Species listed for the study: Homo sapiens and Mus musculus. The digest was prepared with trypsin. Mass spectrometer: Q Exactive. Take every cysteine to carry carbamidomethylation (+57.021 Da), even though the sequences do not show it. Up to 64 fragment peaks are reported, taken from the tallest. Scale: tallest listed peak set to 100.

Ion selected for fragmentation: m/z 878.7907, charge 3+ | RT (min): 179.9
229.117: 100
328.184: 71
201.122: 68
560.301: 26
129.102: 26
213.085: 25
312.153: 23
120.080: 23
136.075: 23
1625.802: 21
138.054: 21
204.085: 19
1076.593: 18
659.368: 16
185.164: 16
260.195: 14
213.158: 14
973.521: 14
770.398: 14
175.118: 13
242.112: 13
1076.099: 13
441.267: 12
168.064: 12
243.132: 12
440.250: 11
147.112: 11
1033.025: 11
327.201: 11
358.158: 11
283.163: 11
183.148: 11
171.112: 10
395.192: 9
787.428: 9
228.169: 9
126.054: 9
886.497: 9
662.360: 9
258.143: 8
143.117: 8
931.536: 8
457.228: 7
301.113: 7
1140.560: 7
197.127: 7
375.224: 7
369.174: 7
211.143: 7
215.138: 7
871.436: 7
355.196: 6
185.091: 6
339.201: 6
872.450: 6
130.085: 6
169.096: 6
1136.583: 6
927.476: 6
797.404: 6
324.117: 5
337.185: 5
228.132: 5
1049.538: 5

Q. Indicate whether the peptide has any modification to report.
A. None to report.

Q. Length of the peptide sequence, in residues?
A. Peptide length = 24 residues.

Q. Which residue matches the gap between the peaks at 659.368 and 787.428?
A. The spacing comes out at 128.060. That corresponds to glutamine (Q), residue mass 128.059.

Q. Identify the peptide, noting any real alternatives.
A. DLVIEPDVKPAFSSYSVQVGQDLK - confident

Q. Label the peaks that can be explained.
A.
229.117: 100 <b(2)>
328.184: 71 <b(3)>
201.122: 68 <a(2)>
560.301: 26 <y(5)>
129.102: 26 <y(1)-H2O>
213.085: 25 <int. PD>
312.153: 23 <int. PDV>
120.080: 23 <immonium F>
136.075: 23 <immonium Y>
1625.802: 21 <y(15)>
138.054: 21 <?>
204.085: 19 <?>
1076.593: 18 <?>
659.368: 16 <y(6)>
185.164: 16 <int. LV-CO>
260.195: 14 <y(2)>
213.158: 14 <int. LV>
973.521: 14 <y(9)>
770.398: 14 <y(7)-NH3>
175.118: 13 <?>
242.112: 13 <?>
1076.099: 13 <?>
441.267: 12 <b(4)>
168.064: 12 <?>
243.132: 12 <int. IE>
440.250: 11 <int. PDVK>
147.112: 11 <y(1)>
1033.025: 11 <y(19)^2>
327.201: 11 <int. VQV>
358.158: 11 <?>
283.163: 11 <?>
183.148: 11 <?>
171.112: 10 <?>
395.192: 9 <?>
787.428: 9 <y(7)>
228.169: 9 <int. VK>
126.054: 9 <?>
886.497: 9 <y(8)>
662.360: 9 <?>
258.143: 8 <?>
143.117: 8 <?>
931.536: 8 <?>
457.228: 7 <?>
301.113: 7 <int. GQD>
1140.560: 7 <?>
197.127: 7 <?>
375.224: 7 <y(3)>
369.174: 7 <?>
211.143: 7 <?>
215.138: 7 <int. IE-CO>
871.436: 7 <?>
355.196: 6 <?>
185.091: 6 <int. PD-CO>
339.201: 6 <?>
872.450: 6 <?>
130.085: 6 <y(1)-NH3>
169.096: 6 <int. PA>
1136.583: 6 <y(10)>
927.476: 6 <?>
797.404: 6 <?>
324.117: 5 <?>
337.185: 5 <?>
228.132: 5 <int. VQ>
1049.538: 5 <?>

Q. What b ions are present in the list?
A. b2, b3 and b4.

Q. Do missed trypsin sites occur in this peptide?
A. Zero.

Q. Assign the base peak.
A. Ion: b(2). m/z: 229.117. Corresponds to the first 2 residues (DL), charge 1+.

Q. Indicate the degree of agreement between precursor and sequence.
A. Error -3.3 ppm vs. calculated m/z 878.7936.